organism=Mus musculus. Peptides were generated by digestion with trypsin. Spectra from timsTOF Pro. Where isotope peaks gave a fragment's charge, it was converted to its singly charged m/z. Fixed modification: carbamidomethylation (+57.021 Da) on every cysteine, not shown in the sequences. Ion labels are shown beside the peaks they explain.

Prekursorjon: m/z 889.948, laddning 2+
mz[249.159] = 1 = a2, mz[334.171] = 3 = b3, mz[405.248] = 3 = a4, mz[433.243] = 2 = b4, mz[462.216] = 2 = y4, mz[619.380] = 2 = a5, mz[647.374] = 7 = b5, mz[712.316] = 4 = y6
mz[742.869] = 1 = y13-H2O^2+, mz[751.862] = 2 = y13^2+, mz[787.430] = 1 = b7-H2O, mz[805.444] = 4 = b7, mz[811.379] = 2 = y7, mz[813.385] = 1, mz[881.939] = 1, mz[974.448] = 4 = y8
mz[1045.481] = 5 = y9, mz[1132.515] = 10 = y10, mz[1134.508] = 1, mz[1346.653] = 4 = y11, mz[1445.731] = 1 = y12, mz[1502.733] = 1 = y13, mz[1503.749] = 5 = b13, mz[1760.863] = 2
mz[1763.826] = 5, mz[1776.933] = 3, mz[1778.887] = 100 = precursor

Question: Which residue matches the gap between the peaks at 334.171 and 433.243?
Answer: The difference is 99.072, which corresponds to valine (V), residue mass 99.068.

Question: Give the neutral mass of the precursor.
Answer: (m/z − 1.00728) × 2 = 1777.881 Da.

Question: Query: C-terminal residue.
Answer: Lysine, i.e. K.

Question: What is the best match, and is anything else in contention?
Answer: YIGVK[hydroxyisobutyryl]SAYVSYDAEK
Match probability: 90%
Other possibilities: none in contention